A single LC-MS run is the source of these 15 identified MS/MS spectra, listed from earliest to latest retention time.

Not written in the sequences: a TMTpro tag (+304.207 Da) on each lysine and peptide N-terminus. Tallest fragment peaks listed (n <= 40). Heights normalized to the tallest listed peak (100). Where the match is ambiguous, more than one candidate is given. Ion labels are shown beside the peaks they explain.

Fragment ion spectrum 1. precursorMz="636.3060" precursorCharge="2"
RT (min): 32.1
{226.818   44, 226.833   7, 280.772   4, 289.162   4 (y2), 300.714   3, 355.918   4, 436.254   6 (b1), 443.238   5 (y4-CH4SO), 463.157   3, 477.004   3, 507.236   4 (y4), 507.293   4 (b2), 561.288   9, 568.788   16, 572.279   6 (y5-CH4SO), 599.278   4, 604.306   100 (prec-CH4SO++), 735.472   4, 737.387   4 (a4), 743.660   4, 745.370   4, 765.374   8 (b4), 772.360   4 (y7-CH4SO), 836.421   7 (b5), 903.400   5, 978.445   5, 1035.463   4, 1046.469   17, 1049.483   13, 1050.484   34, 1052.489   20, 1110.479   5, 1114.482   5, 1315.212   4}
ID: MAEEAM[Oxidation]NR [good, 90%]
Elemental formula: C44[13C]7H87N13[15N]2O18S2
Calculated monoisotopic mass: 1270.5970 Da
Backbone bonds with an ion: 5 of 7
Source protein: diguanylate cyclase (Bd1434, Q6MN29)
Protein positions: 337-344
Order taken from the database: N7-R8

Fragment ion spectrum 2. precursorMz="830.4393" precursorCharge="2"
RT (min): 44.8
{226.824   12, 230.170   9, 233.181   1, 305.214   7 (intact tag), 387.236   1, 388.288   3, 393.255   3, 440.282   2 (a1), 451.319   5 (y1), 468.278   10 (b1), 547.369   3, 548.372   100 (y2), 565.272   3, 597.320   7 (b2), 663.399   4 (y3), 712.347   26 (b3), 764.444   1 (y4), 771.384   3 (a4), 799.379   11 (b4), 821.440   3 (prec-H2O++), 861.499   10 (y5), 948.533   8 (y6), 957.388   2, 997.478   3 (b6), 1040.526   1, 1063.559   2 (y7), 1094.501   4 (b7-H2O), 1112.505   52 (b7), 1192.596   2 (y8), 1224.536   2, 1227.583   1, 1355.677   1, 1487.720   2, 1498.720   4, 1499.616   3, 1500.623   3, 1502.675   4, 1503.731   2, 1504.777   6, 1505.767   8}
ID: YEDSPTDPK [firm, 99%]
Elemental formula: C61[13C]14H116N12[15N]4O25
Calculated monoisotopic mass: 1658.8649 Da
Backbone bonds with an ion: 8 of 8
Source protein: Similar to cell wall-associated protein wapA (Bd0109, Q6MRH5)
Protein positions: 314-322
Order taken from the database: none

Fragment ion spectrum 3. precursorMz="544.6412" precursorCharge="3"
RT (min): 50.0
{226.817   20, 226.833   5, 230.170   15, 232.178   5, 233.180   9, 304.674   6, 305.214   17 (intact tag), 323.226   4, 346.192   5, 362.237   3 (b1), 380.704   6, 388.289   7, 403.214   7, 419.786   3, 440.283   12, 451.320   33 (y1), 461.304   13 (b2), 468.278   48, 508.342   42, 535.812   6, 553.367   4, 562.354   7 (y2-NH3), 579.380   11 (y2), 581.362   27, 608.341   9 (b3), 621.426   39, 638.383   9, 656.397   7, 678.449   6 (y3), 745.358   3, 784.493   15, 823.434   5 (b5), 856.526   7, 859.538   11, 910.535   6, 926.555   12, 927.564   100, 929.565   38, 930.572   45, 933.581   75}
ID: GVM[Oxidation]TNMVQK [good, 90%]
Elemental formula: C57[13C]14H124N14[15N]4O20S2
Calculated monoisotopic mass: 1630.9032 Da
Backbone bonds with an ion: 7 of 8
Source protein: Large ribosomal subunit assembly factor BipA (typA, Q6MRF0)
Protein positions: 426-434
Order taken from the database: T4-N5

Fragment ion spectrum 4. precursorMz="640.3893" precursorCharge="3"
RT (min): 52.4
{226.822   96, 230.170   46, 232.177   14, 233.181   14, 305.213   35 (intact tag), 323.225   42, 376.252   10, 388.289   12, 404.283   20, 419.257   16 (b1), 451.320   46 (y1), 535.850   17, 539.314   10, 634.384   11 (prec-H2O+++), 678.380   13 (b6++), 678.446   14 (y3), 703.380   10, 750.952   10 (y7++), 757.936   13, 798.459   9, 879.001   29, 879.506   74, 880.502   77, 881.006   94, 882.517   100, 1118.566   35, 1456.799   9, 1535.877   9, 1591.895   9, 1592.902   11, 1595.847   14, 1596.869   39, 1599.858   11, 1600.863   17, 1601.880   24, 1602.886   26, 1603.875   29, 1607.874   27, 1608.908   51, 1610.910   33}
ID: NFKNENLK [good, 90%]
Elemental formula: C68[13C]21H146N16[15N]6O23
Calculated monoisotopic mass: 1918.1458 Da
Backbone bonds with an ion: 4 of 7
Source protein: Outer membrane lipoprotein BamD-like domain-containing protein (Bd2102, Q6MLB2)
Protein positions: 206-213
Order taken from the database: F2-E5

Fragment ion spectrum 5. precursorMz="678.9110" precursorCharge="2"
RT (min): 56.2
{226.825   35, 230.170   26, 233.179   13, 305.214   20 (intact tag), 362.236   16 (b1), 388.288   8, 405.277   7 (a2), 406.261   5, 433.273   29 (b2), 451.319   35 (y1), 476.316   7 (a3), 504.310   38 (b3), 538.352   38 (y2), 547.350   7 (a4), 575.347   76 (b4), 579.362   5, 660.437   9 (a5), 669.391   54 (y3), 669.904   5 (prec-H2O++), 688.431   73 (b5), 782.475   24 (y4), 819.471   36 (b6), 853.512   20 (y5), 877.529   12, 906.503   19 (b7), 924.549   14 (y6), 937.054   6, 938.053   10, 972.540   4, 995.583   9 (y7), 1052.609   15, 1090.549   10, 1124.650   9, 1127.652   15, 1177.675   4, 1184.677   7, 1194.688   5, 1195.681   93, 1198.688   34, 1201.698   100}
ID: GAAAIMSK [firm, 99%]
Elemental formula: C47[13C]14H107N11[15N]4O16S
Calculated monoisotopic mass: 1355.8092 Da
Backbone bonds with an ion: 7 of 7
Source protein: Putative lysophosphatidic acid acyltransferase (Bd1844, Q6MM04)
Protein positions: 186-193
Order taken from the database: none

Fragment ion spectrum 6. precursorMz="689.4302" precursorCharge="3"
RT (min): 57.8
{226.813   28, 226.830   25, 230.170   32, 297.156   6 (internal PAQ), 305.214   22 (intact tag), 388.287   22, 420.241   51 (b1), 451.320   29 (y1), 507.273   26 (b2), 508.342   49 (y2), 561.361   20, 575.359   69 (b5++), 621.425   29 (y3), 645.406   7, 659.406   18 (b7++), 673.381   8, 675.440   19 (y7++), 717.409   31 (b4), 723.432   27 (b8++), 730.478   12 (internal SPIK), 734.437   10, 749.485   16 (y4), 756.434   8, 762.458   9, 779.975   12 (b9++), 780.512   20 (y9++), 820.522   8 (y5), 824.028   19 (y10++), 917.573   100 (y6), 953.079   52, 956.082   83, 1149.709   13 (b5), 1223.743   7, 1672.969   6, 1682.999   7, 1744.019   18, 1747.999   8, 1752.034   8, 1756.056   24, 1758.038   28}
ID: DSPIKPAQLGK [firm, 99%]
Elemental formula: C75[13C]21H163N17[15N]6O25
Calculated monoisotopic mass: 2065.2717 Da
Backbone bonds with an ion: 9 of 10
Source protein: Aspartyl/glutamyl-tRNA(Asn/Gln) amidotransferase subunit B (gatB, P61341)
Protein positions: 364-374
Order taken from the database: P3-I4

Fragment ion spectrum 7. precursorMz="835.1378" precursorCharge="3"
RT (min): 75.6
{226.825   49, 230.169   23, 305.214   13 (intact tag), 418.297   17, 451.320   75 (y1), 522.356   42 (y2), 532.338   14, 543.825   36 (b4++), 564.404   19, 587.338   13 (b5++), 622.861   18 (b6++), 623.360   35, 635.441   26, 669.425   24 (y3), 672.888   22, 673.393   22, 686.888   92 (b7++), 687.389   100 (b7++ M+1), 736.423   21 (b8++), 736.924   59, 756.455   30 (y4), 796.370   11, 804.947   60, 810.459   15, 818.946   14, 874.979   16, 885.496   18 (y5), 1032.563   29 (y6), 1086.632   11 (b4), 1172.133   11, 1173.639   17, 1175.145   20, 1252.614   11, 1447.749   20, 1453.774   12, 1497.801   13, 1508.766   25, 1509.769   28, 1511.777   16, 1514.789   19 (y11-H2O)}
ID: KYADSAQVFESFAK [firm, 99%]
Elemental formula: C97[13C]21H182N20[15N]6O32
Calculated monoisotopic mass: 2502.3940 Da
Backbone bonds with an ion: 10 of 13
Source protein: Adventurous gliding motility protein U (B9G79_14345, A0A1Z3NB59)
Protein positions: 687-700
Order taken from the database: K1-D4

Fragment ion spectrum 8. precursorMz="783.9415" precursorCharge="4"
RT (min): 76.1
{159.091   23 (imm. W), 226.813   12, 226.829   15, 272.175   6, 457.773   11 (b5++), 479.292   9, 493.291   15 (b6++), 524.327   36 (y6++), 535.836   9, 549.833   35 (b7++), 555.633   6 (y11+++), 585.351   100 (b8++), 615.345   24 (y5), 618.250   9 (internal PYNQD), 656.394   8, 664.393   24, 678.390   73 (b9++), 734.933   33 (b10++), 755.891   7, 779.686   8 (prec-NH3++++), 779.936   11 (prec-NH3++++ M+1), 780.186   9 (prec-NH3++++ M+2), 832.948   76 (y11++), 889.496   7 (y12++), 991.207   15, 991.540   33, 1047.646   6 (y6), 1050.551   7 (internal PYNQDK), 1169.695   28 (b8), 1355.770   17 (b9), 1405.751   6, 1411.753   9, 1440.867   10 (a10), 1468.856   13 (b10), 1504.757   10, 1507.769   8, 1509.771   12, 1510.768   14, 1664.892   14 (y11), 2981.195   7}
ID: RPEVQALAWIPYNQDKPETLR [good, 90%]
Elemental formula: C130[13C]14H228N34[15N]4O39
Calculated monoisotopic mass: 3131.7377 Da
Backbone bonds with an ion: 8 of 20
Source protein: Sensory/regulatory protein RpfC (hik, Q6MJD1)
Protein positions: 272-292
Order taken from the database: R1-Q5, P11-D15, P17-R21

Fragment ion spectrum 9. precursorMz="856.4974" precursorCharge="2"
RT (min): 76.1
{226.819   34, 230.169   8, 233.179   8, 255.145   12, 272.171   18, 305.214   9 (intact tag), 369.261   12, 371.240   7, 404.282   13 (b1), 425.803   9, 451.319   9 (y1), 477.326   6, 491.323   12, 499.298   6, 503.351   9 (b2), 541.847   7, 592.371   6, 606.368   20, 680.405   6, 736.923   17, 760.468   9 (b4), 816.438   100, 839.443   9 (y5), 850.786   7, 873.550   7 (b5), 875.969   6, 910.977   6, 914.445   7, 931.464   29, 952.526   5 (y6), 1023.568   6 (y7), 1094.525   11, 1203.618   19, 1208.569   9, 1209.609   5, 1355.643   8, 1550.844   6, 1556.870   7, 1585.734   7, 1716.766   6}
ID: VVWAIGSEDK [good, 90%]
Elemental formula: C66[13C]14H128N14[15N]4O22
Calculated monoisotopic mass: 1710.9802 Da
Backbone bonds with an ion: 6 of 9
Source protein: RNA methyltransferase, TrmH family, group (Bd2995, Q6MIZ9)
Protein positions: 237-246
Order taken from the database: G6-D9

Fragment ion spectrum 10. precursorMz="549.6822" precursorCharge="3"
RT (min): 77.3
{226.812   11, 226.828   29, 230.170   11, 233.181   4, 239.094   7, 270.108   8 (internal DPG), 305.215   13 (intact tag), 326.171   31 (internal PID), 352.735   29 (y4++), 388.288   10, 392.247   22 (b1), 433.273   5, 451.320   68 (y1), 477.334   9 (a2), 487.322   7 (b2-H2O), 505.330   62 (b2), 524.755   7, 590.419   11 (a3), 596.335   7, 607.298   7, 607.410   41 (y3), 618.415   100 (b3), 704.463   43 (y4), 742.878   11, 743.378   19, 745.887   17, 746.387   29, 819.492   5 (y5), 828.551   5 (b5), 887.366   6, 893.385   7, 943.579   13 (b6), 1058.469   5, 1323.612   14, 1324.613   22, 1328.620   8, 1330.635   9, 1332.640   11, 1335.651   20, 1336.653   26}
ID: SIIPIDPGVK [firm, 99%]
Elemental formula: C64[13C]14H133N13[15N]4O20
Calculated monoisotopic mass: 1646.0264 Da
Backbone bonds with an ion: 7 of 9
Source protein: Fibronectin type-III domain-containing protein (Bd3028, Q6MIW7)
Protein positions: 273-282
Order taken from the database: P4-I5, G8-V9

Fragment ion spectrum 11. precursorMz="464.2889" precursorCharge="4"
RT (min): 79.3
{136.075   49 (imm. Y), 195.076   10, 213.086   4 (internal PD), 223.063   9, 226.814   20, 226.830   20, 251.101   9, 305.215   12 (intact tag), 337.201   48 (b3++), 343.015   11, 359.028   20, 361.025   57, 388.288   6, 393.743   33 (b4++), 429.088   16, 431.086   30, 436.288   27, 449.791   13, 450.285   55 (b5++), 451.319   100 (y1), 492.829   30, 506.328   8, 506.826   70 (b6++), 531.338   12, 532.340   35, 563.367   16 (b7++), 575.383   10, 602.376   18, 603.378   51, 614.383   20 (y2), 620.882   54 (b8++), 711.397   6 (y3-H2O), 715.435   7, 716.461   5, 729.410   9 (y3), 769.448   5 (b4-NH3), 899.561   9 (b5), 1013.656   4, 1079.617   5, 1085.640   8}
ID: RPDLILLDYK [firm, 99%]
Elemental formula: C74[13C]14H146N16[15N]4O22
Calculated monoisotopic mass: 1853.1272 Da
Backbone bonds with an ion: 7 of 9
Source protein: Two-component response regulator (Bd0233, Q6MR66)
Protein positions: 72-81
Order taken from the database: R1-D3

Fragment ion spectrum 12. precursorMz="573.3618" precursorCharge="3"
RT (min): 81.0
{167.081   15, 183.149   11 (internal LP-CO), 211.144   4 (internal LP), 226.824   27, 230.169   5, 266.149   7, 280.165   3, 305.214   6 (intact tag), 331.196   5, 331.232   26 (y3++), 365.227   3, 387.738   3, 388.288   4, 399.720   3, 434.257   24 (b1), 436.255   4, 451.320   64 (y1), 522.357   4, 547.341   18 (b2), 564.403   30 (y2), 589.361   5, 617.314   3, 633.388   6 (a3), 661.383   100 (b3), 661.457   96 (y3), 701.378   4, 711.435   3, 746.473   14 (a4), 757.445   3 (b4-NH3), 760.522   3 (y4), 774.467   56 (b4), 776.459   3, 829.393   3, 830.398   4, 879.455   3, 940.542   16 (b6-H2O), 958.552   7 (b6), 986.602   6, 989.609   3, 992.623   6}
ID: ELNLPSVPLK [good, 90%]; alternatively ELNIPSVPLK [speculative, 5%]
Elemental formula: C67[13C]14H138N14[15N]4O21
Calculated monoisotopic mass: 1717.0635 Da
Backbone bonds with an ion: 8 of 9
Source protein: Hydroxyacylglutathione hydrolase (gloB, Q6ML19)
Protein positions: 213-222
Order taken from the database: P5-S6

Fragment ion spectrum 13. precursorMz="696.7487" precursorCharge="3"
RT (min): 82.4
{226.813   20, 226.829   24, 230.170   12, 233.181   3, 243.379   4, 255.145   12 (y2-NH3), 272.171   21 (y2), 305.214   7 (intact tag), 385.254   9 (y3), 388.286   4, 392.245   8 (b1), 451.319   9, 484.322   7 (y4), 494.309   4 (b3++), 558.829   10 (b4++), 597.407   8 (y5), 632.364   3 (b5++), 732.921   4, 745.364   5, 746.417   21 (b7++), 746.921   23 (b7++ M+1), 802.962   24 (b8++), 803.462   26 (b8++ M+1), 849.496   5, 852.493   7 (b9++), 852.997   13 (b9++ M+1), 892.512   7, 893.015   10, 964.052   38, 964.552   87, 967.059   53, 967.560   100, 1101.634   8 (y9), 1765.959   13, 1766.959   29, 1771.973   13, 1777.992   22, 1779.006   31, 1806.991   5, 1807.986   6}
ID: SYKEFEVLVIPR [firm, 99%]
Elemental formula: C86[13C]14H160N18[15N]4O25
Calculated monoisotopic mass: 2087.2276 Da
Backbone bonds with an ion: 8 of 11
Source protein: Protein BatD (batD, Q6MJI6)
Protein positions: 419-430
Order taken from the database: Y2-K3, E6-V7, P11-R12

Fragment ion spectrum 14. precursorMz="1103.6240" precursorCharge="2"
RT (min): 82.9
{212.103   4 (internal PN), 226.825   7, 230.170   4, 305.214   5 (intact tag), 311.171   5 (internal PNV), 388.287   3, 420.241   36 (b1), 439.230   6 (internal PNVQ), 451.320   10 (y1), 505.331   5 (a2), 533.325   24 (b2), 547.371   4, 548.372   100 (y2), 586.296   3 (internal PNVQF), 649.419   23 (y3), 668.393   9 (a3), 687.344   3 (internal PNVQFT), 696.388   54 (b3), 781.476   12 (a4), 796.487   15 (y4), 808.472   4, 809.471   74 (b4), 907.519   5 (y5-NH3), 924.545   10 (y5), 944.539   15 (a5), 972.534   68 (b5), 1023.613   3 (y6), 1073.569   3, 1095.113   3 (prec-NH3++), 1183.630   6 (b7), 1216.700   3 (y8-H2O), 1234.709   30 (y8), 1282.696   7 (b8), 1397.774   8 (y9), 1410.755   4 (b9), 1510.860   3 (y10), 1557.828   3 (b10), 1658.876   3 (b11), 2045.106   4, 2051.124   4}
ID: DIYLYPNVQFTPK [firm, 99%]
Elemental formula: C93[13C]14H162N18[15N]4O27
Calculated monoisotopic mass: 2205.2331 Da
Backbone bonds with an ion: 11 of 12
Source protein: Uncharacterized protein (Bd3000, Q6MIZ4)
Protein positions: 307-319
Order taken from the database: P6-N7

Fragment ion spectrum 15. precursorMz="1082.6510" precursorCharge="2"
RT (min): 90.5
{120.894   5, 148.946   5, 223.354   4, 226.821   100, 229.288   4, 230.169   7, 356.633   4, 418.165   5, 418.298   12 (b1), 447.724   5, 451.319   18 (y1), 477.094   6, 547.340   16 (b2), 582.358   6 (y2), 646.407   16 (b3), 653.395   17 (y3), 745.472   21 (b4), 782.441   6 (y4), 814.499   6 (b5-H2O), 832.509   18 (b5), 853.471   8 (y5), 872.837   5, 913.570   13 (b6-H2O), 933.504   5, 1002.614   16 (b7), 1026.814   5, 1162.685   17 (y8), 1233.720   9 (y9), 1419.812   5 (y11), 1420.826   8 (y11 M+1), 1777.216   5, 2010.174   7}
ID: IEVVSVAPVLAEAMK [firm, 99%]
Elemental formula: C86[13C]14H172N18[15N]4O27S
Calculated monoisotopic mass: 2163.2834 Da
Backbone bonds with an ion: 12 of 14
Source protein: Ribose-phosphate pyrophosphokinase (prs, Q6MJR5)
Protein positions: 288-302
Order taken from the database: P8-L10

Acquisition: Taxonomy: Bdellovibrio bacteriovorus HD100. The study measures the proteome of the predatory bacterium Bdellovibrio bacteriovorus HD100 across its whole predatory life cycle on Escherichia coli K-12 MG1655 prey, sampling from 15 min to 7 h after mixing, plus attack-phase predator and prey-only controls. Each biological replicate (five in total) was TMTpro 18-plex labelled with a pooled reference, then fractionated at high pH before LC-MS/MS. Conditions of this sample: strain: HD100 and K-12 MG1655; material: cell pellet; genotype: wild type; medium: Ca/HEPES buffer. Proteins were proteolysed with trypsin. Source instrument: Orbitrap Fusion Lumos.